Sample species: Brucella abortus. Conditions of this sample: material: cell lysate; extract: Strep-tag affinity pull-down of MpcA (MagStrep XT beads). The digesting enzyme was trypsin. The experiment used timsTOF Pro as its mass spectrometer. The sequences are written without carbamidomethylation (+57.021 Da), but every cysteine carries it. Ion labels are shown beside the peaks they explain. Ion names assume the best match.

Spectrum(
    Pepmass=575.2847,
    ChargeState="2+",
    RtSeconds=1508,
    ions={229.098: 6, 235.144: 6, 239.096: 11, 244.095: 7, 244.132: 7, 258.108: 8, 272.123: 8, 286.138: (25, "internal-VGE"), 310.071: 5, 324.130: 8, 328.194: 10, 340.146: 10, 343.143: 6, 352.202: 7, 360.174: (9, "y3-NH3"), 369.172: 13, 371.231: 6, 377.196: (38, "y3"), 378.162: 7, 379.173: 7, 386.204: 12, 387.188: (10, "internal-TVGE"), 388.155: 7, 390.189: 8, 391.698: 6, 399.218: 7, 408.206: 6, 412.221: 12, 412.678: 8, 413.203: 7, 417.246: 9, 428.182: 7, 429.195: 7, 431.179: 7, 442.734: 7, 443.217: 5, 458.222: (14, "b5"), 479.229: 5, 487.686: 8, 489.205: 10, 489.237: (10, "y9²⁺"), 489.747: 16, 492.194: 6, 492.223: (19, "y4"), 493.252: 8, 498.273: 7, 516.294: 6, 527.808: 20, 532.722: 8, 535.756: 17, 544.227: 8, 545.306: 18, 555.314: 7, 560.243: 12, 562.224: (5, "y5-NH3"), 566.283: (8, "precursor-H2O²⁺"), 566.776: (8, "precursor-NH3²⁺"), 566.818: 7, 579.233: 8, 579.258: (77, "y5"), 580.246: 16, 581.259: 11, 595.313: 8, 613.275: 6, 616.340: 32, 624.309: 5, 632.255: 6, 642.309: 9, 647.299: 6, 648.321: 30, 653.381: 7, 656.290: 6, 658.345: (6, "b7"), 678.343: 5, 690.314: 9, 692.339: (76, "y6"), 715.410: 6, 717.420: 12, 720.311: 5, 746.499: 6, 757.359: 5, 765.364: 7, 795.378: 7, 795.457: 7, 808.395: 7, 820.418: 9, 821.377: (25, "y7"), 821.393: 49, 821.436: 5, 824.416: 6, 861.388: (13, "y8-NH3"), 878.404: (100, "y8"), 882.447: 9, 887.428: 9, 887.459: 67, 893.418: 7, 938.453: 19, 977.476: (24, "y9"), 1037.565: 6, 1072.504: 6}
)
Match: ATVGEISDAMR [0.99]
Modified residues: none | Chemical formula: C46H80N14O18S | Theoretical neutral mass: 1148.5496 Da | Precursor mass error: +4.6 ppm | Explained intensity: 36% | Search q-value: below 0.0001 | From protein: Methylmalonyl-CoA mutase (bhbA, Q57CV1) | Location: 526-536 | Taxon: Brucella abortus | Order taken from the database: A1-T2, A9-R11